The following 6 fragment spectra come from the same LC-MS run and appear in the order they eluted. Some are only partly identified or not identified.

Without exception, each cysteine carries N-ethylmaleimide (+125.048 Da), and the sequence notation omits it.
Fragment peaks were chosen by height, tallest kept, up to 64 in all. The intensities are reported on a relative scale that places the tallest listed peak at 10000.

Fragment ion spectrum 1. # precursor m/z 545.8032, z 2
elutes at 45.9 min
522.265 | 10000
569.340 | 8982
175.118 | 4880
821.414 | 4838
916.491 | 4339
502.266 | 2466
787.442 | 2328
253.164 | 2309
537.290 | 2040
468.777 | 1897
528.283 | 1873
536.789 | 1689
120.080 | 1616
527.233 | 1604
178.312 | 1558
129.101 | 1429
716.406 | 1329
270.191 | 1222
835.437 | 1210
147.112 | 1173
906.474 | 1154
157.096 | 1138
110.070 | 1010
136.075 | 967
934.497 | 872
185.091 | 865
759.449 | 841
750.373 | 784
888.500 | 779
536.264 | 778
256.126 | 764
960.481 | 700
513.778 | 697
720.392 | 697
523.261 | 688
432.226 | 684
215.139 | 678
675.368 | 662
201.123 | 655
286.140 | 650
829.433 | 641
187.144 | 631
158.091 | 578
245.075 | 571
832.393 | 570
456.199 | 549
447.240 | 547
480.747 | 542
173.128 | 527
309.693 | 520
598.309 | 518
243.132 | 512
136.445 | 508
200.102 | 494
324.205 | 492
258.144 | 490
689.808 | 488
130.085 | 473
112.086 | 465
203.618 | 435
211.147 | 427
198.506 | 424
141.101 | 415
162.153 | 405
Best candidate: LRALDFAER, confident
Fragment annotation:
522.265 | 10000 "y4"
569.340 | 8982 "b5"
175.118 | 4880 "y1"
821.414 | 4838 "y7"
916.491 | 4339 "b8"
502.266 | 2466 "n/a"
787.442 | 2328 "b7"
253.164 | 2309 "b2-NH3"
537.290 | 2040 "precursor-NH3++"
468.777 | 1897 "n/a"
528.283 | 1873 "n/a"
536.789 | 1689 "precursor-H2O++"
120.080 | 1616 "imm. F"
527.233 | 1604 "n/a"
178.312 | 1558 "n/a"
129.101 | 1429 "n/a"
716.406 | 1329 "b6"
270.191 | 1222 "b2"
835.437 | 1210 "n/a"
147.112 | 1173 "n/a"
906.474 | 1154 "n/a"
157.096 | 1138 "n/a"
110.070 | 1010 "n/a"
136.075 | 967 "n/a"
934.497 | 872 "n/a"
185.091 | 865 "n/a"
759.449 | 841 "a7"
750.373 | 784 "y6"
888.500 | 779 "n/a"
536.264 | 778 "n/a"
256.126 | 764 "n/a"
960.481 | 700 "y8-NH3"
513.778 | 697 "n/a"
720.392 | 697 "n/a"
523.261 | 688 "n/a"
432.226 | 684 "n/a"
215.139 | 678 "n/a"
675.368 | 662 "n/a"
201.123 | 655 "n/a"
286.140 | 650 "n/a"
829.433 | 641 "n/a"
187.144 | 631 "n/a"
158.091 | 578 "y1-NH3"
245.075 | 571 "n/a"
832.393 | 570 "n/a"
456.199 | 549 "n/a"
447.240 | 547 "n/a"
480.747 | 542 "y8-NH3++"
173.128 | 527 "n/a"
309.693 | 520 "n/a"
598.309 | 518 "n/a"
243.132 | 512 "n/a"
136.445 | 508 "n/a"
200.102 | 494 "n/a"
324.205 | 492 "b3-NH3"
258.144 | 490 "n/a"
689.808 | 488 "n/a"
130.085 | 473 "n/a"
112.086 | 465 "imm. R-NH3"
203.618 | 435 "n/a"
211.147 | 427 "n/a"
198.506 | 424 "n/a"
141.101 | 415 "n/a"
162.153 | 405 "n/a"

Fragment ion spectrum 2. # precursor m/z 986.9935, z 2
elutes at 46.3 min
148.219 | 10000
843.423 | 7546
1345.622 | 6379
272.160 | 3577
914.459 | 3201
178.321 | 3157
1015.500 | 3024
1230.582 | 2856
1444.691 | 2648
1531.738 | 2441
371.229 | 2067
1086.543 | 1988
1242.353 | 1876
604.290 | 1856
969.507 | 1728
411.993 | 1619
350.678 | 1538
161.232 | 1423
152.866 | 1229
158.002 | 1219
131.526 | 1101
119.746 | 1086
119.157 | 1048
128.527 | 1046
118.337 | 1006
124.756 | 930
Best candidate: TAVVASVDGSATAPAAGGVDEK, confident
Fragment annotation:
148.219 | 10000 "n/a"
843.423 | 7546 "y9"
1345.622 | 6379 "y15"
272.160 | 3577 "b3"
914.459 | 3201 "y10"
178.321 | 3157 "n/a"
1015.500 | 3024 "y11"
1230.582 | 2856 "y14"
1444.691 | 2648 "y16"
1531.738 | 2441 "y17"
371.229 | 2067 "b4"
1086.543 | 1988 "y12"
1242.353 | 1876 "n/a"
604.290 | 1856 "y6"
969.507 | 1728 "n/a"
411.993 | 1619 "n/a"
350.678 | 1538 "n/a"
161.232 | 1423 "n/a"
152.866 | 1229 "n/a"
158.002 | 1219 "n/a"
131.526 | 1101 "n/a"
119.746 | 1086 "n/a"
119.157 | 1048 "n/a"
128.527 | 1046 "n/a"
118.337 | 1006 "n/a"
124.756 | 930 "n/a"

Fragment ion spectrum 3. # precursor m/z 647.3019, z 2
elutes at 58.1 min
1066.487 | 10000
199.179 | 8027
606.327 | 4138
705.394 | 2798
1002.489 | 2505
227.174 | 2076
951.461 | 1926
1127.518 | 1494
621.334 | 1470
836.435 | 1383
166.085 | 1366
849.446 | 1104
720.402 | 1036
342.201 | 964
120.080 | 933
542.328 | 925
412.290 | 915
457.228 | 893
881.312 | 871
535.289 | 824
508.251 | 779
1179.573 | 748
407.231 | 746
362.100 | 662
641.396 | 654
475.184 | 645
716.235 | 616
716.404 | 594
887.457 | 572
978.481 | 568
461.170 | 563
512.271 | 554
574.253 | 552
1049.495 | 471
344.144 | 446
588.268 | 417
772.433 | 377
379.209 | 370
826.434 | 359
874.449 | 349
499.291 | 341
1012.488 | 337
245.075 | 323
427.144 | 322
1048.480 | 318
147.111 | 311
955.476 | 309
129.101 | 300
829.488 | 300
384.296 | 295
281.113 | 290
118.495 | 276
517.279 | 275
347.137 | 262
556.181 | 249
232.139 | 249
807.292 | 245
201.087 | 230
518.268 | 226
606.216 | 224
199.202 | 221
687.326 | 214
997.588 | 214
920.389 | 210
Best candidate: EDAEEVIEFGR, probable
Fragment annotation:
1066.487 | 10000 "n/a"
199.179 | 8027 "n/a"
606.327 | 4138 "n/a"
705.394 | 2798 "n/a"
1002.489 | 2505 "n/a"
227.174 | 2076 "n/a"
951.461 | 1926 "n/a"
1127.518 | 1494 "n/a"
621.334 | 1470 "y5"
836.435 | 1383 "n/a"
166.085 | 1366 "n/a"
849.446 | 1104 "y7"
720.402 | 1036 "y6"
342.201 | 964 "n/a"
120.080 | 933 "imm. F"
542.328 | 925 "n/a"
412.290 | 915 "n/a"
457.228 | 893 "n/a"
881.312 | 871 "n/a"
535.289 | 824 "n/a"
508.251 | 779 "y4"
1179.573 | 748 "n/a"
407.231 | 746 "n/a"
362.100 | 662 "n/a"
641.396 | 654 "n/a"
475.184 | 645 "n/a"
716.235 | 616 "n/a"
716.404 | 594 "n/a"
887.457 | 572 "n/a"
978.481 | 568 "y8"
461.170 | 563 "n/a"
512.271 | 554 "n/a"
574.253 | 552 "n/a"
1049.495 | 471 "n/a"
344.144 | 446 "n/a"
588.268 | 417 "n/a"
772.433 | 377 "n/a"
379.209 | 370 "y3"
826.434 | 359 "n/a"
874.449 | 349 "n/a"
499.291 | 341 "n/a"
1012.488 | 337 "n/a"
245.075 | 323 "b2"
427.144 | 322 "b4-H2O"
1048.480 | 318 "n/a"
147.111 | 311 "n/a"
955.476 | 309 "n/a"
129.101 | 300 "n/a"
829.488 | 300 "n/a"
384.296 | 295 "n/a"
281.113 | 290 "n/a"
118.495 | 276 "n/a"
517.279 | 275 "n/a"
347.137 | 262 "n/a"
556.181 | 249 "b5-H2O"
232.139 | 249 "y2"
807.292 | 245 "n/a"
201.087 | 230 "n/a"
518.268 | 226 "n/a"
606.216 | 224 "n/a"
199.202 | 221 "n/a"
687.326 | 214 "n/a"
997.588 | 214 "n/a"
920.389 | 210 "n/a"

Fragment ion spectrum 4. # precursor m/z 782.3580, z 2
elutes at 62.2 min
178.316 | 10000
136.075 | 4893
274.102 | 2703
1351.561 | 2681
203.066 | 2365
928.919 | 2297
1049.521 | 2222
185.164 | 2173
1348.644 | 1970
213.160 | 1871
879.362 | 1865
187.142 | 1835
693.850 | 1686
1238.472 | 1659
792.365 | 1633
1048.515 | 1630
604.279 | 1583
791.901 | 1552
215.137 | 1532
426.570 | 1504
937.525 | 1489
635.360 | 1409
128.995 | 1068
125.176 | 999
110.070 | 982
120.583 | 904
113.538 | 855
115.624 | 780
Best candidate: IVLDDESAGGCGFR, possible
Fragment annotation:
178.316 | 10000 "n/a"
136.075 | 4893 "n/a"
274.102 | 2703 "n/a"
1351.561 | 2681 "y12"
203.066 | 2365 "n/a"
928.919 | 2297 "n/a"
1049.521 | 2222 "n/a"
185.164 | 2173 "a2"
1348.644 | 1970 "n/a"
213.160 | 1871 "b2"
879.362 | 1865 "y8"
187.142 | 1835 "n/a"
693.850 | 1686 "n/a"
1238.472 | 1659 "y11"
792.365 | 1633 "n/a"
1048.515 | 1630 "n/a"
604.279 | 1583 "n/a"
791.901 | 1552 "n/a"
215.137 | 1532 "n/a"
426.570 | 1504 "n/a"
937.525 | 1489 "n/a"
635.360 | 1409 "n/a"
128.995 | 1068 "n/a"
125.176 | 999 "n/a"
110.070 | 982 "n/a"
120.583 | 904 "n/a"
113.538 | 855 "n/a"
115.624 | 780 "n/a"

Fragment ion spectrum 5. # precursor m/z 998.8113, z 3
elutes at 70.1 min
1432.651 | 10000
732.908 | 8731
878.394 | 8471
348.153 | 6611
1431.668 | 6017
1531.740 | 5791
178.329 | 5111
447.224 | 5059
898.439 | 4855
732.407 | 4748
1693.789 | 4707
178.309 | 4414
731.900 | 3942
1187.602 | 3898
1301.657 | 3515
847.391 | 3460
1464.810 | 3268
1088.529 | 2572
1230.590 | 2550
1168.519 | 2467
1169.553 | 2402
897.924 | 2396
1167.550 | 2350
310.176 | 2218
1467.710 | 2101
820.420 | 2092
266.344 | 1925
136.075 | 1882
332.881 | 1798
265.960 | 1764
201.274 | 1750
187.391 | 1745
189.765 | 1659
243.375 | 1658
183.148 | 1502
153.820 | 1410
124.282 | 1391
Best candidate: LHDPETGQPLVNPETGEEEEAIAYLDK, possible
Fragment annotation:
1432.651 | 10000 "y26-NH3++"
732.908 | 8731 "n/a"
878.394 | 8471 "b8"
348.153 | 6611 "n/a"
1431.668 | 6017 "n/a"
1531.740 | 5791 "n/a"
178.329 | 5111 "n/a"
447.224 | 5059 "n/a"
898.439 | 4855 "n/a"
732.407 | 4748 "n/a"
1693.789 | 4707 "y15"
178.309 | 4414 "n/a"
731.900 | 3942 "n/a"
1187.602 | 3898 "b11"
1301.657 | 3515 "b12"
847.391 | 3460 "y15++"
1464.810 | 3268 "n/a"
1088.529 | 2572 "b10"
1230.590 | 2550 "n/a"
1168.519 | 2467 "n/a"
1169.553 | 2402 "n/a"
897.924 | 2396 "n/a"
1167.550 | 2350 "n/a"
310.176 | 2218 "n/a"
1467.710 | 2101 "y13"
820.420 | 2092 "n/a"
266.344 | 1925 "n/a"
136.075 | 1882 "imm. Y"
332.881 | 1798 "n/a"
265.960 | 1764 "n/a"
201.274 | 1750 "n/a"
187.391 | 1745 "n/a"
189.765 | 1659 "n/a"
243.375 | 1658 "n/a"
183.148 | 1502 "n/a"
153.820 | 1410 "n/a"
124.282 | 1391 "n/a"

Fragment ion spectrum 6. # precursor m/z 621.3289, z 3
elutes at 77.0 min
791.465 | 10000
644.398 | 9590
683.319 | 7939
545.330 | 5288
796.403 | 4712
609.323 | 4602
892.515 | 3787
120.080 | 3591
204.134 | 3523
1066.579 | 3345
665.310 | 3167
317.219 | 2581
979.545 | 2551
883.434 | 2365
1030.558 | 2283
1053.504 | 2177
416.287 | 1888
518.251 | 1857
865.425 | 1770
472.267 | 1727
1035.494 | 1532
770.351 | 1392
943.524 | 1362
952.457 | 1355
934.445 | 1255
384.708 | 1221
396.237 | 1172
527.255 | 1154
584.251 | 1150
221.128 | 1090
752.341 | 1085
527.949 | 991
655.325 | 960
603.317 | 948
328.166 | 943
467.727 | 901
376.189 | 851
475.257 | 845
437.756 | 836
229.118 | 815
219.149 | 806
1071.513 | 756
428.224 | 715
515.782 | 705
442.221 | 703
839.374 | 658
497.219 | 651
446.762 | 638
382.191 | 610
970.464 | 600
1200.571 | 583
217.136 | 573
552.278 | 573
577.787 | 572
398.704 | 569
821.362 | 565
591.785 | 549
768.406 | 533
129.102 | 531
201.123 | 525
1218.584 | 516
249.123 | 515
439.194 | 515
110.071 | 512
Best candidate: LMHDSVLSSTFVEVIGK, confident
Fragment annotation:
791.465 | 10000 "y7"
644.398 | 9590 "y6"
683.319 | 7939 "b6"
545.330 | 5288 "y5"
796.403 | 4712 "b7"
609.323 | 4602 "n/a"
892.515 | 3787 "y8"
120.080 | 3591 "imm. F"
204.134 | 3523 "y2"
1066.579 | 3345 "y10"
665.310 | 3167 "b6-H2O"
317.219 | 2581 "y3"
979.545 | 2551 "y9"
883.434 | 2365 "b8"
1030.558 | 2283 "n/a"
1053.504 | 2177 "b10-H2O"
416.287 | 1888 "y4"
518.251 | 1857 "n/a"
865.425 | 1770 "b8-H2O"
472.267 | 1727 "n/a"
1035.494 | 1532 "n/a"
770.351 | 1392 "n/a"
943.524 | 1362 "n/a"
952.457 | 1355 "b9-H2O"
934.445 | 1255 "n/a"
384.708 | 1221 "n/a"
396.237 | 1172 "y7++"
527.255 | 1154 "b10-H2O++"
584.251 | 1150 "b5"
221.128 | 1090 "internal-TF-CO"
752.341 | 1085 "n/a"
527.949 | 991 "n/a"
655.325 | 960 "a6"
603.317 | 948 "n/a"
328.166 | 943 "n/a"
467.727 | 901 "n/a"
376.189 | 851 "internal-FVE"
475.257 | 845 "internal-FVEV"
437.756 | 836 "y8-H2O++"
229.118 | 815 "internal-VE"
219.149 | 806 "n/a"
1071.513 | 756 "b10"
428.224 | 715 "n/a"
515.782 | 705 "n/a"
442.221 | 703 "b8++"
839.374 | 658 "n/a"
497.219 | 651 "b4"
446.762 | 638 "y8++"
382.191 | 610 "b3"
970.464 | 600 "b9"
1200.571 | 583 "b11-H2O"
217.136 | 573 "a2"
552.278 | 573 "n/a"
577.787 | 572 "n/a"
398.704 | 569 "b7++"
821.362 | 565 "n/a"
591.785 | 549 "n/a"
768.406 | 533 "a7"
129.102 | 531 "y1-H2O"
201.123 | 525 "internal-LS"
1218.584 | 516 "b11"
249.123 | 515 "internal-TF"
439.194 | 515 "internal-HDSV"
110.071 | 512 "imm. H"

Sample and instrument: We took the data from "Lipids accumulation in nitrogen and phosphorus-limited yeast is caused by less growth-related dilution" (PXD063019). Species listed for the study: Yarrowia lipolytica and Rhodotorula toruloides. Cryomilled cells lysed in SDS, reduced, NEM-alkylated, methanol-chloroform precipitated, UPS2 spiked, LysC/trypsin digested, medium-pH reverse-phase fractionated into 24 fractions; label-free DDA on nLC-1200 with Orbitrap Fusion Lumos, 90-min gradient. Sample details: strain: IFO0880; material: cells; method: label-free data-dependent acquisition, Orbitrap Fusion Lumos. For digestion, trypsin was used. Peptides were fragmented with HCD.